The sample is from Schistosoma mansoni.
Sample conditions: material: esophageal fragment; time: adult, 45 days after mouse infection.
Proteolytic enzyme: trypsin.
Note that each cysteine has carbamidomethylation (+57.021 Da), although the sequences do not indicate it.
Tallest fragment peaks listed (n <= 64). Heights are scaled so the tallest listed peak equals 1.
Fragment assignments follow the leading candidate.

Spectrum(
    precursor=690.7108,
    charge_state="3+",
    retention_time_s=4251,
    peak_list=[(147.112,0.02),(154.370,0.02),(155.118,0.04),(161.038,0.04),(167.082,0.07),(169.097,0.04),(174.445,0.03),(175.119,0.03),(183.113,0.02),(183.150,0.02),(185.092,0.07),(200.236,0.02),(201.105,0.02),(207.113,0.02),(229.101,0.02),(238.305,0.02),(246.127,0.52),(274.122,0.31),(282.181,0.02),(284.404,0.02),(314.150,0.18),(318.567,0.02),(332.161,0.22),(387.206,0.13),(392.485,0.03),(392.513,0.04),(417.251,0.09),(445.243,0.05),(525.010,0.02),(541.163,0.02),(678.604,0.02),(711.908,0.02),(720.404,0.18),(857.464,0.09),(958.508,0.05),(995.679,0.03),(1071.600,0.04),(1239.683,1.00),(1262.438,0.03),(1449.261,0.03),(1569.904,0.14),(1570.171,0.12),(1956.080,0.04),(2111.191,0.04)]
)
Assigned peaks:
| m/z | ion |
|---|---|
| 175.119 | y1 |
| 720.404 | y6 |
| 857.464 | y7 |
| 958.508 | y8 |
| 1071.600 | y9 |
| 1239.683 | y11 |
| 274.122 | b2 |
| 387.206 | b3 |
| 246.127 | a2 |
| 167.082 | PS-H2O internal |
| 169.097 | PA internal |
| 185.092 | PS internal |
| 282.181 | IPA internal |
| 314.150 | PSF-H2O internal |
| 332.161 | PSF internal |
| 445.243 | IPSF internal |
Hits:
1) CLIPSFIPAITHPLTYAR 90%
Formula: C97H152N24O24S
Mass error: -1.3 ppm
Bonds covered: 8 of 17
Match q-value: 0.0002
Protein match: Putative mitochondrial carrier (A0A3Q0KTZ0)
Species: Schistosoma mansoni
Neutral mass: 2069.111 Da
Order taken from the database: C1-L2, P4-I7, P8-A9, P13-A17